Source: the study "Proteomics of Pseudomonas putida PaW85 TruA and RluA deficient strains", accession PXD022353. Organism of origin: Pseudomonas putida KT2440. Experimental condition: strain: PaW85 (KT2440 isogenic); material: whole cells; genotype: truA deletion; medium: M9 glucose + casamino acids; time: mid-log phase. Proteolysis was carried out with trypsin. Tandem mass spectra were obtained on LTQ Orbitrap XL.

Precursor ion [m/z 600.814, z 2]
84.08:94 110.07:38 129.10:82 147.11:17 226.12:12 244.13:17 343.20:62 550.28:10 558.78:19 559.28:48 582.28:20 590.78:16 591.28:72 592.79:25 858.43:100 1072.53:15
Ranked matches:
1. KDVPQTQQEK, 90%
PTMs: none | Monoisotopic mass: 1199.6146 Da | Intensity explained: 62% | Cleavages seen: 4 of 9 | From protein: Phosphate starvation-inducible protein, PSIF (PP_4851, Q88DH4) | Residues: 68-77
Fragment assignments:
84.08 → immonium K-NH3
129.10 → y1-H2O
147.11 → y1
226.12 → b2-H2O
244.13 → b2
343.20 → b3
858.43 → y7
1072.53 → y9